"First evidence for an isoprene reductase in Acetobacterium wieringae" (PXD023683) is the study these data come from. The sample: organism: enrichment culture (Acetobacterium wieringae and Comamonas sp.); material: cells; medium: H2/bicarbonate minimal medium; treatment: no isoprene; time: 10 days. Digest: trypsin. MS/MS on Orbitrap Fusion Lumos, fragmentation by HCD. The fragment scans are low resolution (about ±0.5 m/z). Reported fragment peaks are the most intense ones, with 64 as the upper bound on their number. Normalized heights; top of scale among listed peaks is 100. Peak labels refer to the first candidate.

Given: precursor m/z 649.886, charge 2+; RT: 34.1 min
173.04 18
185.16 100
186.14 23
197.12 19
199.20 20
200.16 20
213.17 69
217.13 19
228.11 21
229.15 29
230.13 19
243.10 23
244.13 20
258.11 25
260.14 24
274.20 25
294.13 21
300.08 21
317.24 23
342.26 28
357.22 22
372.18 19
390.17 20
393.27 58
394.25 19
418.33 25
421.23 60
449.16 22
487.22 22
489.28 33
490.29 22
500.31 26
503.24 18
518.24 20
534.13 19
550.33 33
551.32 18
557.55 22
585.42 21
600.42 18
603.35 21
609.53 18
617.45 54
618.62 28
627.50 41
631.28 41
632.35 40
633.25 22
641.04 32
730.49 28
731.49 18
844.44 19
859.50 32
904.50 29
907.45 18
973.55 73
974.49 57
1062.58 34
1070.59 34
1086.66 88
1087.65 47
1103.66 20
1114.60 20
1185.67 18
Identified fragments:
ion	m/z
a2	185.16
b2	213.17
y2	260.14
y3	317.24
y4	418.33
y9++	487.22
y5	489.28
y6	617.45
y6 isotope	618.62
prec-H2O++	641.04
y7	730.49
y8	859.50
y9	973.55
y9 isotope	974.49
y10	1086.66
y10 isotope	1087.65
y11	1185.67
What it could be:
1. IVINELQATGLK: strong
Chemical formula: C58H103N15O18 | Monoisotopic mass: 1297.7606 Da | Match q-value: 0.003 | Order not shown by the fragments: L11-K12